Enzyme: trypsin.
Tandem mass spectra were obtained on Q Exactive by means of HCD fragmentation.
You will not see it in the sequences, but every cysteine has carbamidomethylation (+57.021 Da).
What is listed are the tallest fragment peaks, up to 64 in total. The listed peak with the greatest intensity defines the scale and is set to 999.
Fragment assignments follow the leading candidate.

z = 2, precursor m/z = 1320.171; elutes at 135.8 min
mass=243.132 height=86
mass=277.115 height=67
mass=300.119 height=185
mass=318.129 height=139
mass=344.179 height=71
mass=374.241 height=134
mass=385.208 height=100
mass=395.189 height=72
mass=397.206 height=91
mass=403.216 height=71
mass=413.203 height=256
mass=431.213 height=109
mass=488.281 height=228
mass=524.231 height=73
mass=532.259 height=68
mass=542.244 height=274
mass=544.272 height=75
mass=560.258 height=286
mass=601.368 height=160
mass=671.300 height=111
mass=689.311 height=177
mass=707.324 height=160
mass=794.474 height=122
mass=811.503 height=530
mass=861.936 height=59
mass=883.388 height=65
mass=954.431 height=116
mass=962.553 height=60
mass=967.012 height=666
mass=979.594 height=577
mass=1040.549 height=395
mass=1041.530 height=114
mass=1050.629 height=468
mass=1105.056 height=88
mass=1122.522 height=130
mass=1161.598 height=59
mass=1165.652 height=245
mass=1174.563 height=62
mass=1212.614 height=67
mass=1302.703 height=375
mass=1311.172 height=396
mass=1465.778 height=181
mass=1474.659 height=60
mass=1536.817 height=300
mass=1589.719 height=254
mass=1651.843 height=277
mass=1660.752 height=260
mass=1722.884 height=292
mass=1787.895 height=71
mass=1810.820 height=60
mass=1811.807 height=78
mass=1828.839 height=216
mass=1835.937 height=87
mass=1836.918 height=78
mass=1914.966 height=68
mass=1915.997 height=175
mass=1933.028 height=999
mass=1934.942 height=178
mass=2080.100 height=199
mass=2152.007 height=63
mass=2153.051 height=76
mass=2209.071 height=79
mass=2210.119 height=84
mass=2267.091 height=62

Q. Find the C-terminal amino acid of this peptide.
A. Lysine, written K.

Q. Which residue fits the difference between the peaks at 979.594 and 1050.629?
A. It works out to 71.035, which fits alanine (A) (residue mass 71.037).

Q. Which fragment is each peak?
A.
243.132: int(LE)
300.119: b3-H2O
318.129: b3
344.179: int(TLE)
374.241: y3
397.206: int(PIAD)
403.216: a4
413.203: b4-H2O
431.213: b4
488.281: y4
532.259: a5
542.244: b5-H2O
560.258: b5
601.368: y5
689.311: b6-H2O
707.324: b6
794.474: y7-NH3
811.503: y7
861.936: y16^2
954.431: b18-H2O^2
962.553: y9-NH3
967.012: y18^2
979.594: y9
1040.549: y19^2
1050.629: y10
1105.056: y20^2
1161.598: y21^2
1165.652: y11
1174.563: b11
1302.703: y12
1311.172: prec-H2O^2
1465.778: y13
1536.817: y14
1589.719: b14
1651.843: y15
1660.752: b15
1722.884: y16
1810.820: b17-H2O
1828.839: b17
1835.937: y17
1915.997: y18-NH3
1933.028: y18
2080.100: y19

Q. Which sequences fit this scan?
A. ESTLEFPIADAYHDAPAPLLNNLK (prob. 0.99)

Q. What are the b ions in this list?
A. b3, b4, b5, b6, b11, b14, b15 and b17.

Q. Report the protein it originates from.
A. Cytochrome c oxidase subunit I (coxA2, O67937), residues 503 to 526.